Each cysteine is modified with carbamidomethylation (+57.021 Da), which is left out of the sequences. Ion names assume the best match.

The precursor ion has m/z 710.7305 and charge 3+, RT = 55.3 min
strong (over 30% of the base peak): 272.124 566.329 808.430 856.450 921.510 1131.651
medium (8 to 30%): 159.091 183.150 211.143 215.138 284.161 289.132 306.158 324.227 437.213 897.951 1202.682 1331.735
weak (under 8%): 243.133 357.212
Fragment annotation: 808.430 -> y7; 921.510 -> y8 +I; 1131.651 -> y10 +PI; 566.329 -> y10^2; 1202.682 -> y11 +A; 1331.735 -> y12 +E; 272.124 -> b3 +GDV; 183.150 -> internal PI-CO; 211.143 -> internal PI; 215.138 -> internal LT; 243.133 -> internal LE; 306.158 -> internal PHA; 324.227 -> internal PII
Candidate peptides:
1) GDVLTSLLEAPIIVPHAEQK, 0.90
PTMs: none; Theoretical neutral mass: 2129.1732 Da; Mass error: -1.7 ppm; Bond coverage: 6 of 19; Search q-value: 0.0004; Protein match: Vacuolar protein sorting-associated protein 52 homolog (NEZAVI_LOCUS55, A0A9P0GWB9); Residues: 302-321; Organism: Nezara viridula; Measured neutral mass: 2129.170 Da; Residues the ladder does not order: G1-V3, L4-L8, P11-I12, V14-K20

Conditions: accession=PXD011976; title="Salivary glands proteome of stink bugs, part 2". Source organism: Nezara viridula. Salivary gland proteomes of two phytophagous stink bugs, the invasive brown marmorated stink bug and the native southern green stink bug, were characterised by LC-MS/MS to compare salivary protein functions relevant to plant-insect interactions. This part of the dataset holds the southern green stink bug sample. Conditions of this sample: material: salivary glands; sex and stage: mature female; extract: soluble protein extract, trypsin digest. enzyme=trypsin. Run on Q Exactive Plus.